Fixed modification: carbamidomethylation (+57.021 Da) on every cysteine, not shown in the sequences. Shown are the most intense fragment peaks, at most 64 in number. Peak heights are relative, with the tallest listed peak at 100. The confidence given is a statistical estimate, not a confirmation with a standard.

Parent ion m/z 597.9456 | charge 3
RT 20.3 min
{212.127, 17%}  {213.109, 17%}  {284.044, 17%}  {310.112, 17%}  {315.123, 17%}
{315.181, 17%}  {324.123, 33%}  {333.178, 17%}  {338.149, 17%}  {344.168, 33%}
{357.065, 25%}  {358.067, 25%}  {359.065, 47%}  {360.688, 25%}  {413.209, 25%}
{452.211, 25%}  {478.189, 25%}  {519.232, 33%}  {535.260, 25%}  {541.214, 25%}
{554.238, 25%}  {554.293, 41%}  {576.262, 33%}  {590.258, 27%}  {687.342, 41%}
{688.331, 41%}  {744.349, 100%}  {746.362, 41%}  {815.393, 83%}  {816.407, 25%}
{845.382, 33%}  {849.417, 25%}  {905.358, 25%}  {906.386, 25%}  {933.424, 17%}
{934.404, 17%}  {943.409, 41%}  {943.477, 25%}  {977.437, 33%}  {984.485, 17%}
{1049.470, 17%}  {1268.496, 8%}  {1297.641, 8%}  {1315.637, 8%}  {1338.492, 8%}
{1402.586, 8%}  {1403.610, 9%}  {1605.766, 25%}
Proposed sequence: GEPGHSGVQGAAGPAGEEGK
Match confidence: fairly high
Alternatives: none close
PTMs: none
Elemental formula: C73H114N24O29
Calculated mass: 1790.8184 Da
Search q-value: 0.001
Precursor neutral mass: 1790.815 Da
Matched peaks: 333.18 y3; 519.23 y5; 687.34 y7; 344.17 y7^2; 744.35 y8; 815.39 y9; 1605.77 y18; 977.44 b11; 535.26 int PGHSGV

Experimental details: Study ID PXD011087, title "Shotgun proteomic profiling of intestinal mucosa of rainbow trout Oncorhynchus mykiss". Origin (species): Oncorhynchus mykiss. Sample details: material: posterior intestinal mucosa; treatment: mock exposure (sterile tryptic soya broth); time: 3 days post exposure; extract: FASP tryptic digest. The protein sample was treated with trypsin for digestion. Note that the instrument was TripleTOF 5600.